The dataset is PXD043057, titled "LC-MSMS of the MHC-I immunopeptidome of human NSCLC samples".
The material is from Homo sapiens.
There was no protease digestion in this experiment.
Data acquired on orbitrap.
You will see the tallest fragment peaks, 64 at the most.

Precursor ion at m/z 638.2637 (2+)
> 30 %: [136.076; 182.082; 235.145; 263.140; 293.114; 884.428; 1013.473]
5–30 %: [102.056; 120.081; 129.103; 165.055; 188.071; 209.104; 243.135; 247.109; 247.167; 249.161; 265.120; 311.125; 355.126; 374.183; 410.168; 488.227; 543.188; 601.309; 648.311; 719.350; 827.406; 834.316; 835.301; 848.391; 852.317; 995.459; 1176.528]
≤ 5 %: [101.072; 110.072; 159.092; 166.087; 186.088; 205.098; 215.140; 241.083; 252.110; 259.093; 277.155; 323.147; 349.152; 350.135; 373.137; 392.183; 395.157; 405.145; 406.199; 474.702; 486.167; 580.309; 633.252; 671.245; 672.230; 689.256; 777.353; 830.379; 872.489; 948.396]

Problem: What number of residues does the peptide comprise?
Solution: Residue count: 10.

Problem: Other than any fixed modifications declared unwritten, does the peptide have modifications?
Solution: Nope.

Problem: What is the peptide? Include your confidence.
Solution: EENMGQYIEY (prob. 99%)

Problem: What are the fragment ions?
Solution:
  101.072 imm. Q
  102.056 a1
  136.076 imm. Y
  182.082 y1
  241.083 b2-H2O
  259.093 b2
  293.114 y2-H2O
  311.125 y2
  349.152 internal GQY
  355.126 b3-H2O
  373.137 b3
  406.199 y3-H2O
  486.167 b4-H2O
  543.188 b5-H2O
  671.245 b6-H2O
  672.230 b6-NH3
  689.256 b6
  834.316 b7-H2O
  835.301 b7-NH3
  852.317 b7
Likely also present: VYEGPELNHAF, 2+, precursor 638.30. Ions: y1 166.087, b2 263.140, y3 374.183, b3 392.183, y4 488.227, y5 601.309, y7 827.406, y8 884.428, y9 1013.473, y10 1176.528